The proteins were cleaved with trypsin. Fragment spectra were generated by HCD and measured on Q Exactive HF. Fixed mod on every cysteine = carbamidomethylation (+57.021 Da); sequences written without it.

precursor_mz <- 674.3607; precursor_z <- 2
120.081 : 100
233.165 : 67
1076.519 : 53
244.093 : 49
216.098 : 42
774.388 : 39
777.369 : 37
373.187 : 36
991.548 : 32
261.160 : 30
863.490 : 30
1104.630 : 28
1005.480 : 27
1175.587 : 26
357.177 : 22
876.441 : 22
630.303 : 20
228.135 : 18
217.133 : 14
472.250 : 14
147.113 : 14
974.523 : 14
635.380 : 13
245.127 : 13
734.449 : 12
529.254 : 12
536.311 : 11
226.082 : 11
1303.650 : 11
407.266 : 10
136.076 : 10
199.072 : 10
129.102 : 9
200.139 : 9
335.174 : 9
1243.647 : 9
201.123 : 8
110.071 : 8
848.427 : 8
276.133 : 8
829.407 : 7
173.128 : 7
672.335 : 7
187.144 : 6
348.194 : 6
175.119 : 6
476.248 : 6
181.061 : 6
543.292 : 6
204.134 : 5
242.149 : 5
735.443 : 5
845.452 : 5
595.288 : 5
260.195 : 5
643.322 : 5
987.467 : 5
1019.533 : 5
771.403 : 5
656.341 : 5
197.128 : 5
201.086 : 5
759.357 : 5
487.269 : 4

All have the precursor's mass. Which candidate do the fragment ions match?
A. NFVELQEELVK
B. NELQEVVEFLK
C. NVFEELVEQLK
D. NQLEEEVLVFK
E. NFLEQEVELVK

B
Ion matches (b and y): 1 for A, 11 for B, 2 for C, 3 for D and 2 for E.

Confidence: firm
Fragment matches: 120.08: imm F | 129.10: y1-18 | 147.11: y1 | 216.10: a2 | 226.08: b2-18 | 244.09: b2 | 260.20: y2 | 357.18: b3 | 407.27: y3 | 487.27: y8-18^2 | 536.31: y4 | 635.38: y5 | 734.45: y6 | 863.49: y7 | 974.52: y8-17 | 991.55: y8 | 1104.63: y9
Apparently also in the isolation window: FLSQPFQVAEVFTGHMGK/3 at m/z 675.01, with 204.13: y2 | 261.16: b2 | 335.17: y3 | 348.19: b3 | 476.25: b4 | 529.25: y5 | 630.30: y6 | 777.37: y7 | 848.43: b7 | 876.44: y8 | 1005.48: y9 | 1076.52: y10 | 1175.59: y11 | 1303.65: y12